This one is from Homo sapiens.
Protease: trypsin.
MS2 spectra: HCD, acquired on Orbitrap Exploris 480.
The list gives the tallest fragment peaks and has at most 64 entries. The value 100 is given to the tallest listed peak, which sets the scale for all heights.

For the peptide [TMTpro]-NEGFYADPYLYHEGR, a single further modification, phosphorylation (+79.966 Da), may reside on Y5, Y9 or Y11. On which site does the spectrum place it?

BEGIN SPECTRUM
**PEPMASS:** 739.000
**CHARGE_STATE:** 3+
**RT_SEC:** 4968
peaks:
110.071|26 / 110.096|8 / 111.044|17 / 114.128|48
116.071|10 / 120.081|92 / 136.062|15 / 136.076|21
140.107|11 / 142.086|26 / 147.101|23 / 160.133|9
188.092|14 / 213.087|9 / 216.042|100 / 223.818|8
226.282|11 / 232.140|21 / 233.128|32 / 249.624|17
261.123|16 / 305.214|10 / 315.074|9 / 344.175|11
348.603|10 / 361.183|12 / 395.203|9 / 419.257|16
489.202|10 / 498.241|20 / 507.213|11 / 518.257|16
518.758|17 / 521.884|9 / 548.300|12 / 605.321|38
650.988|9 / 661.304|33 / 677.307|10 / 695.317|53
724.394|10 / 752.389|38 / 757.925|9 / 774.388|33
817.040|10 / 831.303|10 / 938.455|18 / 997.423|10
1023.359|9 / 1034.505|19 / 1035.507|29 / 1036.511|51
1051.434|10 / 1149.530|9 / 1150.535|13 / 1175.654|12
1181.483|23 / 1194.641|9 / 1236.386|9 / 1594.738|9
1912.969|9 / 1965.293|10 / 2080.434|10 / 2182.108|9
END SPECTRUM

Putting the modification on Y5 matches y8 at 1034.505, y9 at 1149.530 and b7 at 1181.483; putting it on Y9 does not. The ions y5 at 661.304, y6 at 774.388 and b7 at 1181.483 fit Y5 and not Y11. Answer: Y5 ([TMTpro]-NEGFY[Phospho]ADPYLYHEGR).

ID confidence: 0.99
What each peak is:
  216.042 Imm-Y(ph)
  120.081 Imm-F
  752.389 b4
  605.321 b3
  774.388 y6
  661.304 y5
  110.071 Imm-H
  1181.483 b7
  136.076 Imm-Y
  232.140 y2
  498.241 y4
  1034.505 y8
  249.624 y4^2+
  419.257 b1
  548.300 b2
  361.183 y3
  305.214 intact tag
  724.394 a4
  1149.530 y9